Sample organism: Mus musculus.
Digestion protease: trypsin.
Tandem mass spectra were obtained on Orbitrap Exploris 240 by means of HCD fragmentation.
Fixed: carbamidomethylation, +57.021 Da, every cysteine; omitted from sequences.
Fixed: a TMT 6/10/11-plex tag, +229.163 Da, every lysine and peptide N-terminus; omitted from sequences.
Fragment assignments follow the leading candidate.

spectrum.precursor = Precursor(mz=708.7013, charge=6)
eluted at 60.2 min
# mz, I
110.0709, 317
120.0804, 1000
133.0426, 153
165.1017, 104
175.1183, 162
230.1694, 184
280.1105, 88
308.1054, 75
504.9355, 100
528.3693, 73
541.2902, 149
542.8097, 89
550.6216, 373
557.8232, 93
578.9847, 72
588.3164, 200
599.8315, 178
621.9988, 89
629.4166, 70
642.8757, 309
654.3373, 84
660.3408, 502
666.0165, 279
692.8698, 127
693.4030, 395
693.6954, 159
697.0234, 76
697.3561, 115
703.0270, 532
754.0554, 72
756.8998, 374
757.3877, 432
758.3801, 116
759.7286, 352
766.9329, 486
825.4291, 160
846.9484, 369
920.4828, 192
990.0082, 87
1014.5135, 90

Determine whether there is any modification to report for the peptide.
No modifications to list.

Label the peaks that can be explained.
110.0709: imm H, 120.0804: imm F, 133.0426: imm C(cam), 175.1183: y1, 230.1694: tag ion, 280.1105: internal FC-CO, 308.1054: internal FC, 504.9355: b9(3+), 528.3693: internal GLK, 542.8097: b6(2+), 550.6216: b10(3+), 557.8232: y7(2+), 588.3164: b11(3+), 599.8315: b7(2+), 621.9988: b12(3+), 629.4166: internal TGLK, 642.8757: y9(2+), 692.8698: b8(2+), 693.4030: y10(2+), 703.0270: b14(3+), 756.8998: b9(2+), 757.3877: y6, 759.7286: b16(3+), 766.9329: y11(2+), 825.4291: b10(2+), 846.9484: y12(2+), 920.4828: y13(2+), 990.0082: b13(2+), 1014.5135: y15(2+)

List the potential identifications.
KEGSSHNWQHITDQIGMFCFTGLKPEQVER (confidence 0.99)

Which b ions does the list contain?
b6, b7, b8, b9, b10, b11, b12, b13, b14 and b16.

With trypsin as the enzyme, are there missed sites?
Missed after K1; count 1.

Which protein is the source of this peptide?
Aspartate aminotransferase, mitochondrial (Got2, P05202), residues 364 to 393.

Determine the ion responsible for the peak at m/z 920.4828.
At m/z 920.4828 the ion is y13(2+), which denotes the last 13 residues (FCFTGLKPEQVER), charge 2+.